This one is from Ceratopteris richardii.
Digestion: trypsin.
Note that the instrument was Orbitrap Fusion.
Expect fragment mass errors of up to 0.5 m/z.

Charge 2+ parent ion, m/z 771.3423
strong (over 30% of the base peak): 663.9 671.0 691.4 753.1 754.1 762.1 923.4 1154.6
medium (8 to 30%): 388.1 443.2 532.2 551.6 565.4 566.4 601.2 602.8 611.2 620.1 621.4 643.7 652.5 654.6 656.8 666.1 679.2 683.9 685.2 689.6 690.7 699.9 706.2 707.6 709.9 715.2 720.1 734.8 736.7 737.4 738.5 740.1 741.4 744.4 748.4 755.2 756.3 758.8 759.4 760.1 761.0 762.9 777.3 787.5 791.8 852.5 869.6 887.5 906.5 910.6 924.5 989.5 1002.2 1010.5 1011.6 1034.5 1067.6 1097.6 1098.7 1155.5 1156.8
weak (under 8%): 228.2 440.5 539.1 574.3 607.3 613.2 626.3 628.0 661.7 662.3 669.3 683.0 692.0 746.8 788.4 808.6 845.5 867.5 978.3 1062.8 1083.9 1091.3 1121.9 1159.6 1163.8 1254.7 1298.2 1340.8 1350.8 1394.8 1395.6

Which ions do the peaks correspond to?
388.1 = b3 | 532.2 = b5 | 565.4 = y5 | 566.4 = y5 13C | 601.2 = b6-H2O | 671.0 = y12++ | 737.4 = y7 | 762.1 = p-H2O++ | 787.5 = b7-H2O | 845.5 = b8-NH3 | 923.4 = y8 | 924.5 = y8 13C | 1010.5 = y9 | 1011.6 = y9 13C | 1034.5 = b10 | 1091.3 = b11 | 1097.6 = y10 | 1098.7 = y10 13C | 1154.6 = y11 | 1155.5 = y11 13C | 1254.7 = b12 | 1340.8 = y12

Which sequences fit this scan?
* NSWGSSWGDGGYIR (high)